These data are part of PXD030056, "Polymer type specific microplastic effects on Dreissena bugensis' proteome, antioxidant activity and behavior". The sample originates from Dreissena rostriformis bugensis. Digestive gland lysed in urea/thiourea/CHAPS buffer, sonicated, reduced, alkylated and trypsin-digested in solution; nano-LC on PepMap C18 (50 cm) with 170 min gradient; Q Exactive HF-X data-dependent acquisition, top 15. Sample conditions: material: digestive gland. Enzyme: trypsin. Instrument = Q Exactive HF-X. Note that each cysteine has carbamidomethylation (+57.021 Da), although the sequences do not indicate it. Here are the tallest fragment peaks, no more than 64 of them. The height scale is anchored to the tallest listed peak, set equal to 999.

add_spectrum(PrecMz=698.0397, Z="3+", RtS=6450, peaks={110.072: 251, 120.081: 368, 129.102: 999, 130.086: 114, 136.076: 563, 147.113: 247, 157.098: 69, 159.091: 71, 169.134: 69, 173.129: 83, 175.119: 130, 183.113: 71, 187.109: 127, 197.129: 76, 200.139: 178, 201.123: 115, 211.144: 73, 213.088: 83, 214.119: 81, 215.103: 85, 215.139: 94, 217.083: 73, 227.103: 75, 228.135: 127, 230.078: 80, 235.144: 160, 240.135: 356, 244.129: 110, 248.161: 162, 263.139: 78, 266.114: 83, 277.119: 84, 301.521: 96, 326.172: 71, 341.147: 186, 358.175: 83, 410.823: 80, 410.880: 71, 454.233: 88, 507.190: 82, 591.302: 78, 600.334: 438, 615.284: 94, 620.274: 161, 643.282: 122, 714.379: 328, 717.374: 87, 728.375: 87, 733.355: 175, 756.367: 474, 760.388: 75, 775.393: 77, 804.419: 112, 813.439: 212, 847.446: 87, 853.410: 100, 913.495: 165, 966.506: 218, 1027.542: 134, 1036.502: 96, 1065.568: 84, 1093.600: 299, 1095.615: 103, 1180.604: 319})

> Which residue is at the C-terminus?
Residue: lysine (K).

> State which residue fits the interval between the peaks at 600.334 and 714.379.
Gap 114.045: asparagine (N), residue mass 114.043.

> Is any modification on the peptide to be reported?
No reportable modification.

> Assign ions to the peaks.
147.113 → y1 +K
600.334 → y5
714.379 → y6 +N
813.439 → y7 +V
1027.542 → y9 +DV
263.139 → b2 +VY
643.282 → b5 +QDH
756.367 → b6 +L
853.410 → b7 +P
966.506 → b8 +L
1065.568 → b9 +V
1180.604 → b10 +D
129.102 → y1-H2O
130.086 → y1-NH3
235.144 → a2
615.284 → a5
728.375 → a6
341.147 → int. PDQ
454.233 → int. PDQI
110.072 → Imm-H
136.076 → Imm-Y

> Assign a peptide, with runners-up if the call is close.
VYQDHLPLVDVVNPDQIK
Conf.: 0.99

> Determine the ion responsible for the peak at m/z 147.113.
At m/z 147.113 the ion is y1, which denotes the last residue (K), charge 1+.

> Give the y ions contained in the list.
y1, y5, y6, y7 and y9.